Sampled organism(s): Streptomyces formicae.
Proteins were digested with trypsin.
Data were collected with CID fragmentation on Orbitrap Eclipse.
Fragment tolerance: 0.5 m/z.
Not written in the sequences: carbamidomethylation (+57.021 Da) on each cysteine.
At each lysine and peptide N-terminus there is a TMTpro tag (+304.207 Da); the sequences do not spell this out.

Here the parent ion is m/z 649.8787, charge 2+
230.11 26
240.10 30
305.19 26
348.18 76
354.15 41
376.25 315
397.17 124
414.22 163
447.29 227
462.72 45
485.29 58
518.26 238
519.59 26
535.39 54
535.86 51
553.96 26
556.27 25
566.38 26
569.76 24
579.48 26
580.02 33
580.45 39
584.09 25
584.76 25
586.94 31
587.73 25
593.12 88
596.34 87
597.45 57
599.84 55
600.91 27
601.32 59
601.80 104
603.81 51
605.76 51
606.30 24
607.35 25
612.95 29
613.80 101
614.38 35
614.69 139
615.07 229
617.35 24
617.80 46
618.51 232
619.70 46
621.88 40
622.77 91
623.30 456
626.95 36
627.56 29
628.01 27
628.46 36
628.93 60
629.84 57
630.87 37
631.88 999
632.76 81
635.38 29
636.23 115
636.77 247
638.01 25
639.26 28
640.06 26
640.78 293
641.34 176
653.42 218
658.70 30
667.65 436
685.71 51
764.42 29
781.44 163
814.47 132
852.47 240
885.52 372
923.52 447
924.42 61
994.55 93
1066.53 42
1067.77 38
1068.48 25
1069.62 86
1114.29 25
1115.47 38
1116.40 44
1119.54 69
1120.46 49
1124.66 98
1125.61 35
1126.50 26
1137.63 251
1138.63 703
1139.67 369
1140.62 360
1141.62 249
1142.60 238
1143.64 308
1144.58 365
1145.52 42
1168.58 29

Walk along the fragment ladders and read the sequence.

Neutral precursor mass: 1297.743 Da, from m/z 649.8787 at charge 2+.

y ladder (C-terminus first), start = water + proton (19.018):
y ion 414.22: +395.20 = a gap that this step does not resolve
y ion 485.29: +71.07 = A
y ion 556.27: +70.98 = A
y ion 653.42: +97.15 = P
y ion 781.44: +128.02 = Q
y ion 852.47: +71.03 = A
y ion 923.52: +71.05 = A
Step from the final y ion to the whole peptide (MH+): 375.23 = A with the terminal +304.21

b-ion ladder, read starting at the N-terminus, from a single proton (1.007):
b1 376.25: +375.24 = A with the terminal +304.21
b2 447.29: +71.04 = A
b3 518.26: +70.97 = A
b ion 814.47: +296.21 = a gap that this step does not resolve
b ion 885.52: +71.05 = A
b ion 1124.66: +239.14 = a gap that this step does not resolve
Mass difference, last b ion to MH+ minus H2O: 156.08 = R

Combined: AAAQPAA[gap 239.14]R. These steps give only the mass of each gap.

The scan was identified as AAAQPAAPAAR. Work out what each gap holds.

239.14 Da is PAA, whose residues add up to 239.127.
Peptide mass: 1297.743 Da (calculated).

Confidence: confident, 99%
Peak assignments: 414.22 y4 | 485.29 y5 +A | 556.27 y6 +A | 653.42 y7 +P | 781.44 y8 +Q | 852.47 y9 +A | 923.52 y10 +A | 376.25 b1 +A | 447.29 b2 +A | 518.26 b3 +A | 814.47 b6 +QPA | 885.52 b7 +A | 1124.66 b10 +PAA | 397.17 y4-NH3 | 635.38 y7-H2O | 764.42 y8-NH3 | 628.46 b4-H2O | 348.18 a1 | 640.78 p-H2O++ | 924.42 y10 13C | 1125.61 b10 13C